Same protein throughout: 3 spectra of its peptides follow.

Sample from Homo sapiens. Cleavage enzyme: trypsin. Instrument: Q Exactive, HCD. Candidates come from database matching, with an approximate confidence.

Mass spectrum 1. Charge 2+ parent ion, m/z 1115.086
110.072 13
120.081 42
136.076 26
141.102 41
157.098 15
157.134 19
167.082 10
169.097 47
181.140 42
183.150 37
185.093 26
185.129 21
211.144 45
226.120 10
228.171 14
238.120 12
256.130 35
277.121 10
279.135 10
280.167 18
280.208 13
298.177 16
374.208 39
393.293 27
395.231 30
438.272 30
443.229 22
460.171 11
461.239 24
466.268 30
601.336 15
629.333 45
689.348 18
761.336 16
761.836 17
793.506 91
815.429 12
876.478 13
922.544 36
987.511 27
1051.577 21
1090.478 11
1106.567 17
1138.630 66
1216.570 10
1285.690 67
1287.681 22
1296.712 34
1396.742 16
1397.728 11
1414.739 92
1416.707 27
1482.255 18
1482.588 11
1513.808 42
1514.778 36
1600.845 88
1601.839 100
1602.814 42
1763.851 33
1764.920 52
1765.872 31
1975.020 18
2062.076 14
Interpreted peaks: y1 = 181.14, y2 = 280.21, y3 = 393.29, y7 = 793.51, y8 = 922.54, y9 = 1051.58, y10 = 1138.63, y11 = 1285.69, y12 = 1414.74, y13 = 1513.81, y14 = 1600.85, y17++ = 987.51, b2 = 169.10, b3 = 256.13, b5 = 466.27, b6 = 629.33, b8 = 815.43, y12-H2O = 1396.74, y12-NH3 = 1397.73, b3-H2O = 238.12, a2 = 141.10, a5 = 438.27, a6 = 601.34, precursor-NH3++ = 1106.57, int GV = 157.10, int PS-H2O = 167.08, int PL-CO = 183.15, int PS = 185.09, int PL = 211.14, int EF = 277.12, int SPL-H2O = 280.17, int SPL = 298.18, int PLY = 374.21, int PSPL = 395.23, int SPLY = 461.24, int PLYSVE = 689.35, immonium F = 120.08, immonium Y = 136.08, y14 M+1 = 1601.84
Candidates:
* APSPLYSVEFSEEPFGVIVR(+6) [almost certain, 99%]

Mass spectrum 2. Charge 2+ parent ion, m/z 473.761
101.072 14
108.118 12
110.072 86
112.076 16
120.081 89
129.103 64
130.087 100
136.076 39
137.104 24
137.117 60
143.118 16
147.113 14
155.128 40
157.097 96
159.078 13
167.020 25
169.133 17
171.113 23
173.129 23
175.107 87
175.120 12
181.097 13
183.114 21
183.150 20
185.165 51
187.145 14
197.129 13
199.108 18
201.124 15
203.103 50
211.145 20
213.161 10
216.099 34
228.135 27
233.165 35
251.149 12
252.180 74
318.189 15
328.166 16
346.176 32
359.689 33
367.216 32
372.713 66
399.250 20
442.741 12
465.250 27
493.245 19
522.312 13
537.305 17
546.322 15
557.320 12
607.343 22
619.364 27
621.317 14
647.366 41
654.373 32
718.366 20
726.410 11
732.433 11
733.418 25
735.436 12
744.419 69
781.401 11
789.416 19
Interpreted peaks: y1 = 155.13, y2 = 252.18, y3 = 399.25, y4 = 546.32, y5 = 647.37, y6 = 744.42, y6++ = 372.71, b2 = 203.10, y1-H2O = 137.12, y6-H2O = 726.41, a2 = 175.11, precursor-NH3++ = 465.25, int PTF-H2O = 328.17, int PTF = 346.18, int PTFF = 493.25, immonium F = 120.08
Candidates:
* TTPTFFPK(+8) [almost certain, 99%]

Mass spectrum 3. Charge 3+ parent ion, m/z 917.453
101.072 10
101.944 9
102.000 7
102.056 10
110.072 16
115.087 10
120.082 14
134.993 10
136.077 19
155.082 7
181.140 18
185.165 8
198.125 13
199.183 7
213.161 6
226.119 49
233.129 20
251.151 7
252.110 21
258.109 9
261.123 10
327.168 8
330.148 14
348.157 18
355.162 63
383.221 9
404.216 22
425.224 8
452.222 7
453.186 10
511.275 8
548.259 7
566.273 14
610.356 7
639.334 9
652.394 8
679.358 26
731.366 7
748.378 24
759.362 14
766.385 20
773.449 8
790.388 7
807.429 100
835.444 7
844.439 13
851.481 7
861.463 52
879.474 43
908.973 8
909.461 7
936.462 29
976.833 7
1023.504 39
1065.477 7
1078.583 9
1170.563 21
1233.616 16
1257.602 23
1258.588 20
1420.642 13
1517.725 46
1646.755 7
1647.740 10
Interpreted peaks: y1 = 181.14, y3 = 383.22, y4 = 511.28, y5 = 639.33, y7 = 807.43, y7++ = 404.22, y8 = 936.46, y9 = 1023.50, y10 = 1170.56, y11 = 1257.60, y12 = 1420.64, y13 = 1517.73, y13++ = 759.36, y14 = 1646.76, b2 = 252.11, b4 = 453.19, b5 = 566.27, b6 = 679.36, b7 = 766.39, b8 = 879.47, b11 = 1233.62, y7-NH3 = 790.39, b5-H2O = 548.26, b7-H2O = 748.38, b8-H2O = 861.46, a8 = 851.48, int PQ-CO = 198.13, int PQ = 226.12, int PY-CO = 233.13, int QE = 258.11, int PY = 261.12, int PYS-H2O = 330.15, int PYS = 348.16, int PQE = 355.16, immonium Q = 101.07, immonium E = 102.06, immonium H = 110.07, immonium F = 120.08, immonium Y = 136.08
Candidates:
* NHNSLLSLPQEPYSFSEPAQQAMR(+6) [almost certain, 99%]

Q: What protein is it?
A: Lysosomal alpha-glucosidase (GAA, P10253).

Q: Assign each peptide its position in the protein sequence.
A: TTPTFFPK (155-162), APSPLYSVEFSEEPFGVIVR (204-223), NHNSLLSLPQEPYSFSEPAQQAMR (673-696).

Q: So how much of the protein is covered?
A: Coverage = 52/952 residues = 5%.